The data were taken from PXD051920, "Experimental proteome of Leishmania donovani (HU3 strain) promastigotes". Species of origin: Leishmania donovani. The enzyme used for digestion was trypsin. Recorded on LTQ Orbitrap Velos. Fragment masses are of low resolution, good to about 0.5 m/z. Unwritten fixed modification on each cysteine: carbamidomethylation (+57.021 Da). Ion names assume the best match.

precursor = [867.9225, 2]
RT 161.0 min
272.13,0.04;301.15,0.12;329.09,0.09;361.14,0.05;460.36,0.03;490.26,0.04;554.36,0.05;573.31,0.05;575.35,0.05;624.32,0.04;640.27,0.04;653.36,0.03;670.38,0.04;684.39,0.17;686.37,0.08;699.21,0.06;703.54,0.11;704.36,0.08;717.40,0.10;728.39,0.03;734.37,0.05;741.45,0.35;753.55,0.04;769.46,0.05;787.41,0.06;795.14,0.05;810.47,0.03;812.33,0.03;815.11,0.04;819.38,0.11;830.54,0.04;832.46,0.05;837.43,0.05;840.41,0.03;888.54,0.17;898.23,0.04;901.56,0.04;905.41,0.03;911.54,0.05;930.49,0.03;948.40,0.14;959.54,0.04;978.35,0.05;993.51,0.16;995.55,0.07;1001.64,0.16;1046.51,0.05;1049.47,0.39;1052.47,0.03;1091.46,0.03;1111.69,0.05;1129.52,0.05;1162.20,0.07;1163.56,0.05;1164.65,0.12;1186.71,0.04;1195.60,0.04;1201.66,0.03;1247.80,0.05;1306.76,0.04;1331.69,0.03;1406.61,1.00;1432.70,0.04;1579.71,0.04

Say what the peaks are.
361.14 y2 +WR, 460.36 y3 +V, 575.35 y4 +D, 704.36 y5 +E, 819.38 y6 +D, 948.40 y7 +E, 1049.47 y8 +T, 1406.61 y11 +PFL, 753.55 y12 2+ +V, 832.46 y14 2+ +SA, 329.09 b4, 573.31 b6 +PF, 686.37 b7 +L, 787.41 b8 +T, 769.46 b8-H2O, 301.15 a4, 888.54 a9

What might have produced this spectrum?
1) ASAVPFLTEDEDVWR: 99%